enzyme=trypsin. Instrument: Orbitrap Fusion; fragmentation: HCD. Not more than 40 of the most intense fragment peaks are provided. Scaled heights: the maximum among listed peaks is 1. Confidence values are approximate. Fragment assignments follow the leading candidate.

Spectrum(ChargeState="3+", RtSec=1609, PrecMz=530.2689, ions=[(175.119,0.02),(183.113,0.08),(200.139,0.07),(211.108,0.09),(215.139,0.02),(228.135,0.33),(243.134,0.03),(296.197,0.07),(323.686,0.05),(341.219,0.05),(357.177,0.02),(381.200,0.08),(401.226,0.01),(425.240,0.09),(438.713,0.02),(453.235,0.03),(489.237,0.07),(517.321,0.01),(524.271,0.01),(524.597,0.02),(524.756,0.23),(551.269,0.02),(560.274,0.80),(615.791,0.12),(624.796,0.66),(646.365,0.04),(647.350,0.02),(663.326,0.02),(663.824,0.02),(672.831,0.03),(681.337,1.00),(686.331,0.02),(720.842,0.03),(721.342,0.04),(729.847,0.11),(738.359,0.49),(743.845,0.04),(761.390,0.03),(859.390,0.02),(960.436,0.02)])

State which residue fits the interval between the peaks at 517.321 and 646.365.
They sit 129.044 apart, and that matches glutamate (E) (residue mass 129.043).

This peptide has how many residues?
Peptide length = 14 residues.

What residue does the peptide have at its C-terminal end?
R (arginine).

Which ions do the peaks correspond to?
mz,ion
175.119,y1
517.321,y4
646.365,y5
323.686,y5^2
761.390,y6
381.200,y6^2
438.713,y7^2
489.237,y8^2
524.756,y9^2
560.274,y10^2
624.796,y11^2
681.337,y12^2
738.359,y13^2
228.135,b2
341.219,b3
401.226,y3-NH3
859.390,y7-NH3
960.436,y8-NH3
551.269,y10-H2O^2
615.791,y11-H2O^2
729.847,y13-NH3^2
211.108,b2-NH3
453.235,b4-NH3
200.139,a2
524.271,p-H2O^3
524.597,p-NH3^3
215.139,int LE-CO
243.134,int LE
357.177,int NLE

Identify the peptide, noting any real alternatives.
LNLEAATDDEVSRR
Estimated confidence: confident, 99%

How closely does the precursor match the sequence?
Theoretical m/z = 530.2690, thus error = -0.2 ppm.

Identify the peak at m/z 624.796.
At m/z 624.796 the ion is y11^2, which denotes the last 11 residues (EAATDDEVSRR), charge 2+.

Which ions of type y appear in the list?
y1, y4, y5, y6, y7, y8, y9, y10, y11, y12 and y13.